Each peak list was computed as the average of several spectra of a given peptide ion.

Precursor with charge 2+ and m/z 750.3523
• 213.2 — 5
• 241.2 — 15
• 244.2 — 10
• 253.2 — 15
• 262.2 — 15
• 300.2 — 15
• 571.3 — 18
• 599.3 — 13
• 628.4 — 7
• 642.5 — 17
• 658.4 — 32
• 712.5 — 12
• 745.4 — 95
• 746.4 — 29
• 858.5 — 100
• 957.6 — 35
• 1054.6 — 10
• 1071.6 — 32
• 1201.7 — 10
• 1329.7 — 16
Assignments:
262.2,y2
571.3,y5
658.4,y6
745.4,y7
858.5,y8
957.6,y9
1071.6,y10
1329.7,y12
300.2,b3
642.5,b6
244.2,y2-H2O
1054.6,y10-NH3
746.4,y7 isotope
Proposed peptide: GIEENVLSSGDHDK
Conf.: 0.99
Other contenders: none
Molecular formula: C61H98N18O26
Calculated monoisotopic mass: 1498.6900 Da
Matched intensity: 85%
Order not fixed by the main ion series: G1-I2, G10-H12, D13-K14

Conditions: Biological source: Zea mays. The fragments were produced by HCD. Fragment tolerance: 0.5 m/z.